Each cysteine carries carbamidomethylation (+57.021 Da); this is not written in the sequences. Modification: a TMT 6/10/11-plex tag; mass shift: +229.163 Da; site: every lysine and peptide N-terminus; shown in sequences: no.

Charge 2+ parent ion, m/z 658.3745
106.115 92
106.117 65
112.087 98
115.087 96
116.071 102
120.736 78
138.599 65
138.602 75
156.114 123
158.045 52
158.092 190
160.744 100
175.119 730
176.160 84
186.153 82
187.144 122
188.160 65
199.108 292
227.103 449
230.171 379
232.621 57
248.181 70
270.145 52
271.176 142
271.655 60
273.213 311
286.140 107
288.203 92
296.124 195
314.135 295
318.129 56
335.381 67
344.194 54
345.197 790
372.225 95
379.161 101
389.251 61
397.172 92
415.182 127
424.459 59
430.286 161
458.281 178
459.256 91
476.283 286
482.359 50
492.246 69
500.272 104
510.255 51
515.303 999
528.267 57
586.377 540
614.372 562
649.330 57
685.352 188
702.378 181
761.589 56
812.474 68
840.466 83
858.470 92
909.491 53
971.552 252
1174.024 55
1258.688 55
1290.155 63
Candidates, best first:
1) DIGVPESTLR | 99%
Theoretical neutral mass: 1314.7346 Da
Mass error: -0.1 ppm
Measured neutral mass: 1314.734 Da
Order taken from the database: P5-E6
Ions assigned: y1 175.12; y2 288.20; y3 389.25; y4 476.28; y6 702.38; y8 858.47; y9 971.55; b1 345.20; b2 458.28; b3 515.30; b4 614.37; b6 840.47; y1-17 158.09; y2-17 271.18; y3-17 372.23; y4-17 459.26; y6-17 685.35; b7-18 909.49; a2 430.29; a4 586.38; a6 812.47; PE-28 internal 199.11; PE internal 227.10; PES-18 internal 296.12; PES internal 314.14; EST internal 318.13; PEST internal 415.18; PESTL internal 528.27; Imm-R-17 112.09; whole tag 230.17

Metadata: organism=Drosophila melanogaster. Sample conditions: material: whole embryos; time: 3-5 h after egg laying (post-MZT); extract: iPOND streptavidin pull-down of EdU-labelled nascent chromatin; multiplexed conditions: EdU pulse and thymidine chase replicates. The protease used was trypsin. Fragmentation method: HCD.